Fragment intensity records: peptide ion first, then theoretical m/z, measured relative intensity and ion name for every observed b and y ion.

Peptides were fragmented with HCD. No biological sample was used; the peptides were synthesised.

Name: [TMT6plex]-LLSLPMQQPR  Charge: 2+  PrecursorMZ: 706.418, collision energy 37
175.119	9	y1
272.172	27	y2
343.254	100	b1
400.230	5	y3
456.338	49	b2
528.289	6	y4
543.370	68	b3
656.454	86	b4
659.329	5	y5
753.507	3	b5
756.382	82	y6
869.466	21	y7
884.548	25	b6
956.498	69	y8
1012.606	18	b7
1069.582	83	y9
1140.665	11	b8

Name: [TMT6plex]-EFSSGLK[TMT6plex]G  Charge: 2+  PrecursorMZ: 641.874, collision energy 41
359.213	100	b1
433.297	51	y2
506.281	41	b2
546.381	15	y3
593.313	33	b3
603.403	28	y4
604.358	5	b7++
680.345	24	b4
690.435	26	y5
737.367	52	b5
777.467	31	y6
850.451	29	b6
924.535	30	y7

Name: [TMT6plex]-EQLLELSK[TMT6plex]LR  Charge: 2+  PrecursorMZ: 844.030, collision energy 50
175.119	50	y1
288.203	9	y2
359.213	99	b1
487.271	100	b2
600.355	43	b3
645.461	3	y3
713.440	26	b4
732.493	5	y4
842.482	25	b5
845.577	8	y5
955.566	5	b6
974.620	1	y6
1042.598	2	b7
1087.704	4	y7
1200.788	1	y8
1328.846	2	y9